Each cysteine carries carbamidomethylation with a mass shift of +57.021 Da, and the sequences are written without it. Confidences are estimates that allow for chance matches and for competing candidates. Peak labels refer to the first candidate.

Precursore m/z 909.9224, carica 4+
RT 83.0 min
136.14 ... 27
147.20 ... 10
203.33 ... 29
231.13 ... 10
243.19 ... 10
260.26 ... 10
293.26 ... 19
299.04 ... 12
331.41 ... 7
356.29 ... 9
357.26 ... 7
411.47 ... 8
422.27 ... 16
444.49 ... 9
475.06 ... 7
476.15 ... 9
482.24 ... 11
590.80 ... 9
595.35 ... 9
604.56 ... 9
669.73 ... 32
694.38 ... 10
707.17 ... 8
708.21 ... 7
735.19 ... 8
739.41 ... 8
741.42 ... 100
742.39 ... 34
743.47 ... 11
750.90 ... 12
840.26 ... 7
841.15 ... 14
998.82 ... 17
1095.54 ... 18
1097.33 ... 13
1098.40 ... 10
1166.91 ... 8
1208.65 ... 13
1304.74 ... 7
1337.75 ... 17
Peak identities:
ion	m/z
y1	147.20
y2	260.26
y4	476.15
y11	1304.74
y21^2	1208.65
y23^2	1337.75
b2	231.13
b4	475.06
b12^2	739.41
b14^2	840.26
b20^2	1166.91
y2-17	243.19
Candidate: MVDEDQDEEEEKDSILGQLQNLQNMDLDTIK selected as M+1 (85%)
Chemical formula: C149H243N39O62S2
Explained intensity: 20%
Protein: Complexin-4 (Cplx4, Q80WM3)
Location: 109-139
Protein's organism: Mus musculus
Neutral mass: 3635.660 Da (M+1 peak)

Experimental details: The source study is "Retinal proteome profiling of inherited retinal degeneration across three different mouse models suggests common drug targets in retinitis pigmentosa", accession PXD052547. The sample was sourced from Mus musculus. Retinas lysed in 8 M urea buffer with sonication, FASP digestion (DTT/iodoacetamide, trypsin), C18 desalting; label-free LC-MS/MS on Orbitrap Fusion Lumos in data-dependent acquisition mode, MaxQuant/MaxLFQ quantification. Experimental condition: material: retina; genotype: RhoP23H/WT heterozygous; health: retinitis pigmentosa model (autosomal dominant). The sample was digested using trypsin. Acquisition: HCD on Orbitrap Fusion Lumos. Expect fragment mass errors of up to 0.5 m/z.